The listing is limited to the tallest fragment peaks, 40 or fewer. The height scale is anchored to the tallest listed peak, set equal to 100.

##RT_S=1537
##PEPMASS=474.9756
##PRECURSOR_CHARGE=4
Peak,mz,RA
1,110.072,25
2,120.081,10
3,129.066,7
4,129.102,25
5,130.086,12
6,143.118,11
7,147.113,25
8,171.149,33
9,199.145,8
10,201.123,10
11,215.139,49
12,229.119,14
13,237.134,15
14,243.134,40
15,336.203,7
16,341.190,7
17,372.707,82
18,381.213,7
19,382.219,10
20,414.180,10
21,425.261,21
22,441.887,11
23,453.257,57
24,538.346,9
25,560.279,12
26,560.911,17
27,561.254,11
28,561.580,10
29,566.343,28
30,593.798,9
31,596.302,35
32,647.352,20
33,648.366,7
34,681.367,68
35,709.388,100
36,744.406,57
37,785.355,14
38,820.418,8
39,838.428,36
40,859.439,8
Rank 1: VVEC[+57.0215]IDHGMDGMHVAVK, 0.60 / other, 0.40
Fragment ions: 838.428 y8-H2O | 171.149 a2 | 129.102 y1-H2O | 147.113 y1 | 110.072 immonium H | 785.355 y14²⁺ | 130.086 y1-NH3 | 199.145 b2

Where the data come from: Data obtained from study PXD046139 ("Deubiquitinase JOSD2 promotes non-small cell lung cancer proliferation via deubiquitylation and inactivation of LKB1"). The sample material stems from Homo sapiens. Sample conditions: material: cell lysate affinity pull-down. For digestion, trypsin was used. Which instrument and fragmentation? Q Exactive Plus and HCD.